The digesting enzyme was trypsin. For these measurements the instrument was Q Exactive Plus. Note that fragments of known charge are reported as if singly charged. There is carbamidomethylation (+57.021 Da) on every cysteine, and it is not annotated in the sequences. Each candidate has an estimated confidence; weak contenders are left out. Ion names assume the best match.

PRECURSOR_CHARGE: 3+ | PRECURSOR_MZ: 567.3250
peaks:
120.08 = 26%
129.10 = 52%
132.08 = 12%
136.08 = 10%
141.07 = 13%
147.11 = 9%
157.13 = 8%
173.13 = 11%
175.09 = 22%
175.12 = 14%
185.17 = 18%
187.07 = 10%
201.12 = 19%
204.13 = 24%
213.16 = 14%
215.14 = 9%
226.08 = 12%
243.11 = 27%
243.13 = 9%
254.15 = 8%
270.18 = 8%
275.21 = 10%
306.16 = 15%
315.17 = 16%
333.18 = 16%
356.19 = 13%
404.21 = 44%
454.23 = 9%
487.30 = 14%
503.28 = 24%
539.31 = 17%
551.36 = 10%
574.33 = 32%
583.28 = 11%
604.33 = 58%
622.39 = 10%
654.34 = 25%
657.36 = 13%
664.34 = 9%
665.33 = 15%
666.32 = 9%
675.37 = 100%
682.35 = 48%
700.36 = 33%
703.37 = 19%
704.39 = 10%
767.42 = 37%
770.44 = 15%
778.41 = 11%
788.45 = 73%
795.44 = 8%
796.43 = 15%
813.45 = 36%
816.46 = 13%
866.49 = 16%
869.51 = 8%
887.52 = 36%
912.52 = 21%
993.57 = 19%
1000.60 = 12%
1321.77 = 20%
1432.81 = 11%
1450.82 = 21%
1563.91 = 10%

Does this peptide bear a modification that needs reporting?
No, there is none to report.

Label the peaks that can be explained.
y7 (675.37), y8 (788.45), y6 (604.33), y1-H2O (129.10), b7-H2O (682.35), y4 (404.21), b8 (813.45), y9 (887.52), b7 (700.36), b2 (243.11), y2 (204.13), y5 (503.28), b9 (912.52), internal-TV (201.12), internal-VI-CO (185.17), y3-H2O (315.17), y3 (333.18), b8-NH3 (796.43), y8-H2O (770.44), internal-VI (213.16), y7-H2O (657.36), b3 (356.19), b2-NH3 (226.08), y10 (1000.60), internal-TV-CO (173.13), b6-H2O (583.28), internal-EG (187.07), y1 (147.11), y9-H2O (869.51), b8-H2O (795.44)

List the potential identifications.
NQLGSTVIVLATVAEGK
Assignment confidence: very high, 99%

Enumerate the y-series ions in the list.
y1, y2, y3, y4, y5, y6, y7, y8, y9 and y10.